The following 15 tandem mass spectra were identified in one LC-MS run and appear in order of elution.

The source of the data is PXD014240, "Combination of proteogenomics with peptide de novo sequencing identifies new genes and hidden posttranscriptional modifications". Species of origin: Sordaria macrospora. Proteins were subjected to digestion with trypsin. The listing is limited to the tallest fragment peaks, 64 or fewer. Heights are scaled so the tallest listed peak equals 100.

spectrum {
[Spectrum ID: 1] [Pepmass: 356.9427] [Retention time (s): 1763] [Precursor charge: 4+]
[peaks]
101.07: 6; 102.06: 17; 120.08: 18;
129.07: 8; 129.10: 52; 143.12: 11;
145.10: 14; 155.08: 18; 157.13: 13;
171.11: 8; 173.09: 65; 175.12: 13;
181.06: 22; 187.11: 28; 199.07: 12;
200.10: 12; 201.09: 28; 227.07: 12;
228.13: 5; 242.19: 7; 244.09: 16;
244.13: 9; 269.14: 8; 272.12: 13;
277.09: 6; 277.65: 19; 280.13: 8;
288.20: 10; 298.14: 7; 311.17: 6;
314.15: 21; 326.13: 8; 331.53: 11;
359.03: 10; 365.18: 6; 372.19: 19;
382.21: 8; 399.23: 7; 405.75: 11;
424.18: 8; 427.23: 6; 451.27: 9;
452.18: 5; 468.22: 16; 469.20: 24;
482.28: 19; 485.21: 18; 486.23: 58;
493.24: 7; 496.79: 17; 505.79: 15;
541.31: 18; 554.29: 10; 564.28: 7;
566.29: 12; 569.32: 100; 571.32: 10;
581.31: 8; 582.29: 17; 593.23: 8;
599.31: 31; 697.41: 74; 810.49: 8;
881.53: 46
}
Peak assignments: a1 102.06, y1 175.12, b2-H2O 227.07, internal-AEA 272.12, y2 288.20, b3-H2O 326.13, y7^2+ 405.75, y4 482.28, y9-H2O^2+ 496.79, y9^2+ 505.79, y10^2+ 541.31, y5 569.32, y6 697.41, y7 810.49, y8 881.53
Interpretation: EDVAEALKSGHLR 0.99

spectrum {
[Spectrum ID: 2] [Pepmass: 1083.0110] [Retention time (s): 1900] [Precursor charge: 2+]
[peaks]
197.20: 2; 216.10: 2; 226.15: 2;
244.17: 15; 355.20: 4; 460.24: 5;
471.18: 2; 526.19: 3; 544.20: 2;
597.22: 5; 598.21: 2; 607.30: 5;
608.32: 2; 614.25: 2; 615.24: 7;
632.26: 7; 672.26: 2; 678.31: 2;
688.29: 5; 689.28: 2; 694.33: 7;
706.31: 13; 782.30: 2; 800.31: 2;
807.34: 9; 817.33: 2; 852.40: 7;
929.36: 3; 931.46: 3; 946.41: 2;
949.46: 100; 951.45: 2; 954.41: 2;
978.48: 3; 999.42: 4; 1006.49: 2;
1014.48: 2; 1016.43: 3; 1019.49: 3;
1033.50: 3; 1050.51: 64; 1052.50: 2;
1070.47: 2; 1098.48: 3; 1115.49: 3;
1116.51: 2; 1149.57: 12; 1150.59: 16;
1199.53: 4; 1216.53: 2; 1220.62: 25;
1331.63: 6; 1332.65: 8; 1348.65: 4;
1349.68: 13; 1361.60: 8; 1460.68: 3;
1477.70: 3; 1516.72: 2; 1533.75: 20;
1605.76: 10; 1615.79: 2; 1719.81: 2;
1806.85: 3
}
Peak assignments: internal-SQ 216.10, y2-H2O 226.15, y2 244.17, y3-H2O 355.20, y4 460.24, b6-NH3 544.20, y5 607.30, b7-H2O 614.25, b7-NH3 615.24, b7 632.26, b8-NH3 672.26, b8 689.28, y6 694.33, b9-NH3 800.31, b9 817.33, y8 852.40, y9-H2O 931.46, y9 949.46, b11-NH3 999.42, b11 1016.43, y10-NH3 1033.50, y10 1050.51, b12-NH3 1098.48, b12 1115.49, y11 1149.57, b13-NH3 1199.53, b13 1216.53, y12 1220.62, y13-NH3 1331.63, y13 1348.65, y15-NH3 1516.72, y15 1533.75
Interpretation: GSQSSNAGQQAVTPGTSFSEPK 0.99

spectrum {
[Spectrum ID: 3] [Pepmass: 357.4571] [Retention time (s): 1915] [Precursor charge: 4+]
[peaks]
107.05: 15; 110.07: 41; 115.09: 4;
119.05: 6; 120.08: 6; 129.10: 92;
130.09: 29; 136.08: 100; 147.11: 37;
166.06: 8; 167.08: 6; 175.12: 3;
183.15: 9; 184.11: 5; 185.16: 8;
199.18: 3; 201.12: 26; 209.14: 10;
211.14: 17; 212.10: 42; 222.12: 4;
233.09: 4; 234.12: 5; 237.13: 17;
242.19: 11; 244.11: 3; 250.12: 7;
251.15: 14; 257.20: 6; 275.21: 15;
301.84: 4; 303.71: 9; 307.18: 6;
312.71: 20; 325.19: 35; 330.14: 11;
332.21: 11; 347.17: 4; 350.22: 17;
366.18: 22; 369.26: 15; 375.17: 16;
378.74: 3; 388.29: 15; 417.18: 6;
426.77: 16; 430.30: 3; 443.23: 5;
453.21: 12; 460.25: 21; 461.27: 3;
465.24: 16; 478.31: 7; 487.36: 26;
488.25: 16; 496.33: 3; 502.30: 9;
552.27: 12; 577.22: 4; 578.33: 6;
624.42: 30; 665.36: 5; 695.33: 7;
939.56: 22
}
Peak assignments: imm(H) 110.07, y1-H2O 129.10, y1-NH3 130.09, imm(Y) 136.08, y1 147.11, a2 183.15, internal-PN-CO 184.11, internal-HV-CO 209.14, b2 211.14, internal-PN 212.10, internal-HV 237.13, internal-LK 242.19, internal-IH 251.15, y2-H2O 257.20, y2 275.21, b3-H2O 307.18, y5^2+ 312.71, b3 325.19, internal-IHV 350.22, internal-DIH 366.18, y6^2+ 369.26, internal-PNY 375.17, y3 388.29, y7^2+ 426.77, internal-SDIH 453.21, a4 460.25, internal-DIHV 465.24, internal-HVLK 478.31, y4 487.36, b4 488.25, internal-PNYSD 577.22, y5 624.42, y8 939.56
Interpretation: LPNYSDIHVLKK 0.99

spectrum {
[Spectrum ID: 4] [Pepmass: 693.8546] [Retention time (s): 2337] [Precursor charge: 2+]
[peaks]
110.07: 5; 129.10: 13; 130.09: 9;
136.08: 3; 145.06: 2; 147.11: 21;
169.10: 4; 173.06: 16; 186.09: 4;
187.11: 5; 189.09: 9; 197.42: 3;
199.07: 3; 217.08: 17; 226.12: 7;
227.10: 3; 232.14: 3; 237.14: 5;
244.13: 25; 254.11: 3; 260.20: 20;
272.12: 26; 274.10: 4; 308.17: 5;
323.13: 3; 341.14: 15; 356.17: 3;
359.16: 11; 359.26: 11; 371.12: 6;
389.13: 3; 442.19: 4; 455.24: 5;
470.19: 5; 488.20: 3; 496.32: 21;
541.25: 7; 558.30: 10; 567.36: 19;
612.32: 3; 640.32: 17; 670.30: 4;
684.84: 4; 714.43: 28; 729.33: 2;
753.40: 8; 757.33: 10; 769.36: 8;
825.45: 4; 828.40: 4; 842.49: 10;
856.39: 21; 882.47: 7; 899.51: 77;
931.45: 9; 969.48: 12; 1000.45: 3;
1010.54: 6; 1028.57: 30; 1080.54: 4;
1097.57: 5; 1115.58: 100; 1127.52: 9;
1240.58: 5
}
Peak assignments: imm(H) 110.07, y1-H2O 129.10, y1-NH3 130.09, a2 145.06, y1 147.11, internal-VS-H2O 169.10, b2 173.06, internal-GQ 186.09, internal-VS 187.11, internal-SE-CO 189.09, internal-SE-H2O 199.07, internal-SE 217.08, internal-HV 237.14, a3 244.13, b3-H2O 254.11, y2 260.20, b3 272.12, internal-SEG 274.10, internal-AHV 308.17, b4-H2O 341.14, internal-FAH 356.17, b4 359.16, y3 359.26, internal-FAHV 455.24, b5-H2O 470.19, b5 488.20, y4 496.32, y10^2+ 558.30, y5 567.36, p-H2O^2+ 684.84, y6 714.43, y7-NH3 825.45, y7 842.49, y8 899.51, y9-H2O 1010.54, y10-H2O 1097.57, y10 1115.58, b11 1127.52
Interpretation: DGVSEGQFAHVLK 0.99

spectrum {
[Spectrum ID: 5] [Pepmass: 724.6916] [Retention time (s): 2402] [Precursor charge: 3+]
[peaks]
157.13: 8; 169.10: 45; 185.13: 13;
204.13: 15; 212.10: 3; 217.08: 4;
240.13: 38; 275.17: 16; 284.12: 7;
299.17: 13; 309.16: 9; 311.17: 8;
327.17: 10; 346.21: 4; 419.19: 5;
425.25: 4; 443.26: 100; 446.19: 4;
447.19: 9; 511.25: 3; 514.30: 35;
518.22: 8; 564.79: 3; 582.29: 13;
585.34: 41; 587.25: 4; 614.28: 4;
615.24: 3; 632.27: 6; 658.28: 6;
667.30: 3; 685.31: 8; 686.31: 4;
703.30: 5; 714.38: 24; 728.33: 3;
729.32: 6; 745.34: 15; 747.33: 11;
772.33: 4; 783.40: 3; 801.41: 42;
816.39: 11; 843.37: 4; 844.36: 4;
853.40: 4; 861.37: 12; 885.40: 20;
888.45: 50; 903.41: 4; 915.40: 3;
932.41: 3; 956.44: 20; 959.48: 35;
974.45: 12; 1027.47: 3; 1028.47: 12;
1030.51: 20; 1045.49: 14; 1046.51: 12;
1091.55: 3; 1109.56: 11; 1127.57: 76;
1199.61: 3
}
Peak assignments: a2 157.13, internal-AP 169.10, b2 185.13, y2 204.13, internal-NP 212.10, internal-SE 217.08, internal-AAP 240.13, y3 275.17, internal-PDA 284.12, b3 299.17, internal-AAPA 311.17, internal-SAAP 327.17, y4 346.21, y5 443.26, internal-PDAY 447.19, b5 511.25, y6 514.30, internal-PDAYA 518.22, b6 582.29, y7 585.34, y8 714.38, b7-NH3 728.33, b7 745.34, y9-H2O 783.40, y9 801.41, b8 816.39, b9-H2O 885.40, y10 888.45, b10-H2O 956.44, y11 959.48, b10 974.45, b11-NH3 1028.47, y12 1030.51, b11 1045.49, y13-H2O 1109.56, y13 1127.57
Interpretation: IANPDAYASAAPAASSEAAPAAGK 0.99

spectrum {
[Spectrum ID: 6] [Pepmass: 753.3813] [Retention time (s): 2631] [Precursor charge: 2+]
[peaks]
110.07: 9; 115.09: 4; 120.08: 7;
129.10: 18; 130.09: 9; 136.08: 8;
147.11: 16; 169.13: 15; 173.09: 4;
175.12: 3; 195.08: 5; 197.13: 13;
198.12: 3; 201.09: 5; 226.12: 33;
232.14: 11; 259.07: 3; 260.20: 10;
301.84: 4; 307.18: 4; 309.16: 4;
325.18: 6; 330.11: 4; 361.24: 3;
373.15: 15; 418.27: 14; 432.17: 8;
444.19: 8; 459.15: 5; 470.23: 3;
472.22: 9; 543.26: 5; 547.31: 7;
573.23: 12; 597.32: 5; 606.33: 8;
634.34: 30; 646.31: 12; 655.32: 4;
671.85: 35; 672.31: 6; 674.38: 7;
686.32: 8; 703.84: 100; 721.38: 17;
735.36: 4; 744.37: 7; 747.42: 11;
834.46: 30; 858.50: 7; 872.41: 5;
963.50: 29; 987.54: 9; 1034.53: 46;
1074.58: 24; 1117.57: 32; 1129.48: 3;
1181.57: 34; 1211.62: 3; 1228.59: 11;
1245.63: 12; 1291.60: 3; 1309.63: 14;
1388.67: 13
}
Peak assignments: y1-H2O 129.10, y1-NH3 130.09, y1 147.11, a2 169.13, internal-AE-CO 173.09, b2 197.13, internal-PQ-CO 198.12, internal-AE 201.09, internal-PQ 226.12, y2 260.20, b3-H2O 307.18, b3 325.18, y3 361.24, internal-PQM[Oxidation] 373.15, y4 418.27, internal-PQM[Oxidation]A 444.19, b4 472.22, b5 543.26, y5 547.31, internal-PQM[Oxidation]AE 573.23, y6 634.34, y12-H2O^2+ 646.31, y12^2+ 655.32, y13-CH4SO^2+ 671.85, b6 672.31, y13^2+ 703.84, p-CH4SO^2+ 721.38, p-H2O^2+ 744.37, y7 747.42, y8 834.46, b8 872.41, y9 963.50, y10 1034.53, y11-CH4SO 1117.57, y11 1181.57, y12-CH4SO 1245.63, y12-H2O 1291.60, y12 1309.63, y13-H2O 1388.67
Interpretation: VPQM[Oxidation]AESISEGTLK 0.99
Likely also present: MYHSEAITLLDGR, charge 2, m/z 753.38; its peaks: y1 175.12, y2 232.14, b3 432.17, y6 674.38, y8 858.50, y9 987.54, y10 1074.58

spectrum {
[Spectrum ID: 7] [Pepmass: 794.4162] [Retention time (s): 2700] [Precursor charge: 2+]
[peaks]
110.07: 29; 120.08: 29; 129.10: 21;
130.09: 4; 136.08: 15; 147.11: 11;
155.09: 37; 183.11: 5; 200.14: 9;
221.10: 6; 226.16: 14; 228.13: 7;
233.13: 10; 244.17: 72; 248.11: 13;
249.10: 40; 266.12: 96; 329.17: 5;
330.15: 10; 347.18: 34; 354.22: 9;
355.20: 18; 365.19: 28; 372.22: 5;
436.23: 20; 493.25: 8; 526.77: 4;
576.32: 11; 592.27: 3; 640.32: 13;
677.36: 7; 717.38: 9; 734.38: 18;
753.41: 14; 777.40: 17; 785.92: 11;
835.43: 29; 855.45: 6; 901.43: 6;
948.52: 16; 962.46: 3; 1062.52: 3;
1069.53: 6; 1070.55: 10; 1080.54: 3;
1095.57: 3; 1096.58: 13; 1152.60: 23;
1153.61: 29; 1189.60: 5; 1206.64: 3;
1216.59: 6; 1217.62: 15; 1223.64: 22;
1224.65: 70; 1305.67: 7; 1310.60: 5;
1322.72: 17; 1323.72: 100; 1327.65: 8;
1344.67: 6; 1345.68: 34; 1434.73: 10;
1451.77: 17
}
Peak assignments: imm(F) 120.08, y1-H2O 129.10, y1-NH3 130.09, y1 147.11, internal-QV-CO 200.14, y2-H2O 226.16, internal-QV 228.13, y2 244.17, b2-H2O 248.11, b2-NH3 249.10, b2 266.12, b3-H2O 347.18, y3-H2O 354.22, y3-NH3 355.20, b3 365.19, y3 372.22, b4 436.23, b5 493.25, b11-NH3^2+ 526.77, y5 576.32, b6 640.32, y6 677.36, y14-NH3^2+ 717.38, y7 734.38, b7 753.41, y8 835.43, y9 948.52, b11 1069.53, y10 1095.57, y11 1152.60, y11 iso1 1153.61, y12 1223.64, y13-NH3 1305.67, y13 1322.72, b13-NH3 1327.65, b13 1344.67
Interpretation: HQVAGFLTGTGFQPK 0.99

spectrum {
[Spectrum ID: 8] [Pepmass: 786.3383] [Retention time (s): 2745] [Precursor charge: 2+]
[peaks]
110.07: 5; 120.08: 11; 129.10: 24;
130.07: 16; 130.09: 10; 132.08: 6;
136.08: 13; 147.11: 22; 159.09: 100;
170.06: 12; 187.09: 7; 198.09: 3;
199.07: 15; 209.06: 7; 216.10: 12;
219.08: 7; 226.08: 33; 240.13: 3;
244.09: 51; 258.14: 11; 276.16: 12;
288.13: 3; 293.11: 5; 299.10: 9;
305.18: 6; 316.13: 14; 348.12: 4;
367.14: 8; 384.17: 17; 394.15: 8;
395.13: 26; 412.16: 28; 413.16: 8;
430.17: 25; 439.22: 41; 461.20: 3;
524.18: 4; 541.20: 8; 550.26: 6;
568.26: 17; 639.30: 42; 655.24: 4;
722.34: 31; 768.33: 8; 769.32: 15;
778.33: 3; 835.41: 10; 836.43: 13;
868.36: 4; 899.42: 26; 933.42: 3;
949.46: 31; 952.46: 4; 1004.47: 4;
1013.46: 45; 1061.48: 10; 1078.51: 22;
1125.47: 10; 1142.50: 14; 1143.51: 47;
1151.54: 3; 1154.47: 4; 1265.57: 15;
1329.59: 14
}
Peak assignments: y1-H2O 129.10, y1-NH3 130.09, imm(Y) 136.08, y1 147.11, imm(W) 159.09, a2 216.10, internal-M[Oxidation]A 219.08, b2-H2O 226.08, b2 244.09, y2-H2O 258.14, y2 276.16, internal-WE-CO 288.13, internal-EY 293.11, internal-WE 316.13, internal-M[Oxidation]AE 348.12, b3-H2O 412.16, b3 430.17, y3 439.22, internal-IM[Oxidation]AE 461.20, b4-H2O 541.20, y4-H2O 550.26, y4 568.26, y5 639.30, y6-CH4SO 722.34, b6-H2O 768.33, b6-NH3 769.32, y7 899.42, y8-CH4SO 949.46, y8 1013.46, y9-CH4SO 1078.51, y9-NH3 1125.47, y9 1142.50
Interpretation: ENWENIM[Oxidation]AEYEK 0.99

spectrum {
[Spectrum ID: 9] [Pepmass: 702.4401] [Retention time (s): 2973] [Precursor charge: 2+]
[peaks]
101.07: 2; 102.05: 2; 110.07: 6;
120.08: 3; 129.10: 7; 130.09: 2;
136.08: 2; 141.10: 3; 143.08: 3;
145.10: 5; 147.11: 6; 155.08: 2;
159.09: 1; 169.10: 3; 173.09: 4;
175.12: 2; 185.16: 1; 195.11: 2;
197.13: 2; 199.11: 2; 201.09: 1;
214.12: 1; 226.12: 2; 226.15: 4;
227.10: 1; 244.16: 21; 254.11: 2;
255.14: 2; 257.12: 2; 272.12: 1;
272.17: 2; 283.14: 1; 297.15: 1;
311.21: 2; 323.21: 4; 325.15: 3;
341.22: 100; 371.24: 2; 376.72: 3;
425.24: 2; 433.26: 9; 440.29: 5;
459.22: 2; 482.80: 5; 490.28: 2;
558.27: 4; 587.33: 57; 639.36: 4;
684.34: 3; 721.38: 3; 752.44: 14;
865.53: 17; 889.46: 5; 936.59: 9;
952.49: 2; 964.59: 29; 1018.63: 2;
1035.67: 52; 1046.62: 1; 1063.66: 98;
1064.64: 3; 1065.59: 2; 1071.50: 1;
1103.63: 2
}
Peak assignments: y1-H2O 129.10, y1-NH3 130.09, y1 147.11, internal-GP 155.08, internal-PP 195.11, internal-VP 197.13, y2-H2O 226.15, y2 244.16, y3-H2O 323.21, y3 341.22, b8^2+ 376.72, b9^2+ 433.26, y4 440.29, b10^2+ 482.80, b7 639.36, b8 752.44, b9 865.53, a10 936.59, b10 964.59, a11 1035.67, b11-NH3 1046.62, b11 1063.66
Interpretation: RGTGPGLILVVPPK 0.99

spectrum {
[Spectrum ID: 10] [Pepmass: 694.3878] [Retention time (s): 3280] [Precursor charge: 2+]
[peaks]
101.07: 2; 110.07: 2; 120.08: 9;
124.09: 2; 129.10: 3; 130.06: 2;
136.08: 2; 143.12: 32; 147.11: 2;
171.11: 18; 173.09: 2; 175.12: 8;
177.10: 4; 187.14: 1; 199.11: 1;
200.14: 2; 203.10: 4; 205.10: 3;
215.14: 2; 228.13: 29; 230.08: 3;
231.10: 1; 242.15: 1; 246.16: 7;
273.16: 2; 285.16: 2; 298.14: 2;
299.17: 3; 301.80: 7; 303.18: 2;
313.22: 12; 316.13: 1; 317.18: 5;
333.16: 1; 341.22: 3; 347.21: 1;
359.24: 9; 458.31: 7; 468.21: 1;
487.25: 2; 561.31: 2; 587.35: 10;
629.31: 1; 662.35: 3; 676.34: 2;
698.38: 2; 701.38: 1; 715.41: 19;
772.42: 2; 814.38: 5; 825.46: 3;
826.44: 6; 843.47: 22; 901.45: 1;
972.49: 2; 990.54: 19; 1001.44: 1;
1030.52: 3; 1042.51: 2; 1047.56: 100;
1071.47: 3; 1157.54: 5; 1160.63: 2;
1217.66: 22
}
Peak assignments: imm(Q) 101.07, imm(F) 120.08, a2 143.12, b2 171.11, y1 175.12, internal-GF-CO 177.10, a3 200.14, internal-GF 205.10, b3 228.13, y2 246.16, a4 313.22, internal-GFQ 333.16, b4 341.22, y3 359.24, y4 458.31, y5 587.35, y6-NH3 698.38, y6 715.41, y7-H2O 825.46, y7-NH3 826.44, y7 843.47, y8 990.54, y9-NH3 1030.52, y9 1047.56, y11 1217.66
Interpretation: AVGIGFQQEVLAR 0.99

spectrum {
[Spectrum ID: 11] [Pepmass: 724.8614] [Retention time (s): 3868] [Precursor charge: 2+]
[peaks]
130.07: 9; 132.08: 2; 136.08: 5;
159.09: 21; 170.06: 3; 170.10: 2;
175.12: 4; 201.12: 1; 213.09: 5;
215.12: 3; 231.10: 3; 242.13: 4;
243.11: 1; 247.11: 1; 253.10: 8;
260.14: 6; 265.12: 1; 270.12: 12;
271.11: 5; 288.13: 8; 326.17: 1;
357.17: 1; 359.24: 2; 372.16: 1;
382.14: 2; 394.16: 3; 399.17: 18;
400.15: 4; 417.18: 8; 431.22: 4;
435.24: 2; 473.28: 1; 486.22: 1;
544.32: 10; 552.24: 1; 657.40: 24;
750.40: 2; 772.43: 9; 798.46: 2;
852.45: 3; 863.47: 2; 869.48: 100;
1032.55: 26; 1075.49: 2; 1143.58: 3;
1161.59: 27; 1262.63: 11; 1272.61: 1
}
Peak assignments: imm(Y) 136.08, imm(W) 159.09, y1 175.12, internal-PD 213.09, internal-TE 231.10, a2 260.14, b2-H2O 270.12, b2 288.13, internal-PDI 326.17, y3 359.24, internal-TEY 394.16, b3-H2O 399.17, b3 417.18, y8^2+ 435.24, y4 473.28, y5 544.32, y6 657.40, y7 772.43, y8-NH3 852.45, y8 869.48, y9 1032.55, y10-H2O 1143.58, y10 1161.59, y11 1262.63
Interpretation: WTEYPDIANALR 0.99

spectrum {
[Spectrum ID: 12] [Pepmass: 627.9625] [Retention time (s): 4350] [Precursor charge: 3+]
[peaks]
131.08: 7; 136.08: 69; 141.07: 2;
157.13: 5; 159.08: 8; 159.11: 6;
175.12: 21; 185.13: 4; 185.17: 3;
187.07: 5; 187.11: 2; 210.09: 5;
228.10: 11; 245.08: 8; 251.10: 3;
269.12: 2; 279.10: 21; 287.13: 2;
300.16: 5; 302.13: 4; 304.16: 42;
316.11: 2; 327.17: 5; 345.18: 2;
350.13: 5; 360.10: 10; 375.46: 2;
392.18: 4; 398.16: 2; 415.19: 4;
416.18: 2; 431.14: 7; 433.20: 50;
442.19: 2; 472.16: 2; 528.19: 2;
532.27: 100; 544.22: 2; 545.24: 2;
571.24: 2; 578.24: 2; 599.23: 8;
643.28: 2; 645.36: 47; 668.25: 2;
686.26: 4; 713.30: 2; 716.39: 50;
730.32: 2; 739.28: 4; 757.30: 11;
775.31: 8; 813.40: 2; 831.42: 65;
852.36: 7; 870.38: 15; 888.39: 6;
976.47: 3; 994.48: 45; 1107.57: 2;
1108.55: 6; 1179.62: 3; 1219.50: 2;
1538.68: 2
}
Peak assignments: a2 131.08, imm(Y) 136.08, b2-H2O 141.07, internal-AL-CO 157.13, b2 159.08, internal-SV-CO 159.11, y1 175.12, internal-AL 185.13, internal-DA 187.07, internal-SV 187.11, b3-H2O 228.10, internal-DE 245.08, internal-YD-CO 251.10, internal-YD 279.10, y2-NH3 287.13, internal-DAL 300.16, internal-SVD 302.13, y2 304.16, internal-EDA 316.11, b4-H2O 327.17, b4 345.18, internal-YDA 350.13, internal-DED 360.10, internal-LYD 392.18, y3-H2O 415.19, internal-DEDA 431.14, y3 433.20, b5-H2O 442.19, y4 532.27, b6-H2O 571.24, y5 645.36, b7-H2O 686.26, y6 716.39, b8-H2O 757.30, b8 775.31, y7 831.42, b9-H2O 870.38, b9 888.39, y8-H2O 976.47, y8 994.48, y9 1107.57
Interpretation: GTSVDEDALYDALVEER 0.99

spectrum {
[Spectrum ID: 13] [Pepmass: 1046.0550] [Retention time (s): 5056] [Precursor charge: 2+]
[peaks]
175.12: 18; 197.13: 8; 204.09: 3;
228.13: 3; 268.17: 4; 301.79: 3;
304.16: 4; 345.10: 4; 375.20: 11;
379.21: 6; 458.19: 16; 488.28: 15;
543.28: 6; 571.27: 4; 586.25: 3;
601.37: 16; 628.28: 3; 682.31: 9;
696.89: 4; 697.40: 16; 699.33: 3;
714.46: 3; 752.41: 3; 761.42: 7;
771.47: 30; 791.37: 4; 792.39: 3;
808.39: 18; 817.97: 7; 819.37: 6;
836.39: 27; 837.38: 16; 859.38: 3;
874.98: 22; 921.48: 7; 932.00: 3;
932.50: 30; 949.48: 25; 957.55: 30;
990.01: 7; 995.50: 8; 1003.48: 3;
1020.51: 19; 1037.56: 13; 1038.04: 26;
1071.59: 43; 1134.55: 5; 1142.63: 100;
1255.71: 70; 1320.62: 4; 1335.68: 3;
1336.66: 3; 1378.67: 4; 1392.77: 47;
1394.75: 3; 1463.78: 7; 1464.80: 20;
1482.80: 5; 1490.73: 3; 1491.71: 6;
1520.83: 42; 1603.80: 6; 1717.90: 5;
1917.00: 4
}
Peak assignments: y1 175.12, internal-NL 228.13, y2 304.16, internal-DDN 345.10, y3 375.20, internal-LGAH 379.21, b4 458.19, y4 488.28, a5 543.28, b5 571.27, y5 601.37, b6 628.28, b7-NH3 682.31, y12^2+ 696.89, b7 699.33, y6 714.46, y14-NH3^2+ 752.41, y7 771.47, a8 808.39, b8-NH3 819.37, b8 836.39, a9 921.48, y17^2+ 932.00, b9 949.48, y8 957.55, b10-NH3 1003.48, b10 1020.51, p-NH3^2+ 1037.56, y9 1071.59, b11 1134.55, y10 1142.63, y11 1255.71, b12 1320.62, y12 1392.77, b14 1490.73, y14 1520.83, b15 1603.80, b18 1917.00
Interpretation: IDDNLGAHLANWGIILAER 0.99

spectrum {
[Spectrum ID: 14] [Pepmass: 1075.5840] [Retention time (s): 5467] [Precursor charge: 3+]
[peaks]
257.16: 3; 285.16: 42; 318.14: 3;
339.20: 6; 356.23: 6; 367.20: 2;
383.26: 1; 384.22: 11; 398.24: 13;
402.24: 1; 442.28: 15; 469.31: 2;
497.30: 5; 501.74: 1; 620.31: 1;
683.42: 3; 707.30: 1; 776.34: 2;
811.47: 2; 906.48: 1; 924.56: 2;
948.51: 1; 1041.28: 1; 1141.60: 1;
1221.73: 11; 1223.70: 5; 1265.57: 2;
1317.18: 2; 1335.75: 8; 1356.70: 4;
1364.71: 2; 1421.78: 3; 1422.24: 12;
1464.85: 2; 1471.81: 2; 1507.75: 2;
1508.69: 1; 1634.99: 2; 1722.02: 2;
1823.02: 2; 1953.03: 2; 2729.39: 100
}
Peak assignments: a3 257.16, b3 285.16, internal-PGY 318.14, internal-QIP 339.20, a4 356.23, b4-NH3 367.20, b4 384.22, internal-NAVL 398.24, y4 442.28, a5 469.31, b5 497.30, y6 683.42, y7 811.47, y8 924.56, y11 1221.73, y25^2+ 1364.71
Interpretation: VNAVLPGYIETDMTSGLKNPSLLQQIPLGR 0.90

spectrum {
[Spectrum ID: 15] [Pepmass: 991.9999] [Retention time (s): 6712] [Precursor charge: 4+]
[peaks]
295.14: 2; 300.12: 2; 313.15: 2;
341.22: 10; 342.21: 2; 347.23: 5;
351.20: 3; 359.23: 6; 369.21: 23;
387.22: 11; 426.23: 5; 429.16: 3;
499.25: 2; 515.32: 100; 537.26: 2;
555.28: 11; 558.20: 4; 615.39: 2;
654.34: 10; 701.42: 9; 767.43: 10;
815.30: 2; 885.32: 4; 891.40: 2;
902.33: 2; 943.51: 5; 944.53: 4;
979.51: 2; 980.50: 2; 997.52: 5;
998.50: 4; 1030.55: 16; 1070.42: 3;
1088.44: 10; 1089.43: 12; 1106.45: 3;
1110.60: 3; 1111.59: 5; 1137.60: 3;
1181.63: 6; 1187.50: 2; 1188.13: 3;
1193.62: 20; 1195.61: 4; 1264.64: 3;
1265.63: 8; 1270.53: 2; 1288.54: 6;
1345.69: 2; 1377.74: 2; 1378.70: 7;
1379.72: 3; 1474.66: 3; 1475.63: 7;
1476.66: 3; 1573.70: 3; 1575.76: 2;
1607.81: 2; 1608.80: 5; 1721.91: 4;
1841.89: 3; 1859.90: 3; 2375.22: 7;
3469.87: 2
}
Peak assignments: internal-PSD 300.12, internal-PGSA 313.15, y7-H2O^2+ 342.21, y3 347.23, a4 359.23, b4-H2O 369.21, b4 387.22, internal-PGSAI 426.23, internal-PSDE 429.16, y5 515.32, internal-PGSAIE 555.28, internal-PSDEE 558.20, y7 701.42, y9 943.51, y10 1030.55, y21^2+ 1110.60, y11 1193.62, y12 1264.64, b13-H2O 1288.54, y13 1377.74, b15-H2O 1474.66, b16-H2O 1573.70, y15 1607.81
Interpretation: LSSVPSDEESTSSVSVPGSAIEVLTELAYSNQSVPASIK 0.90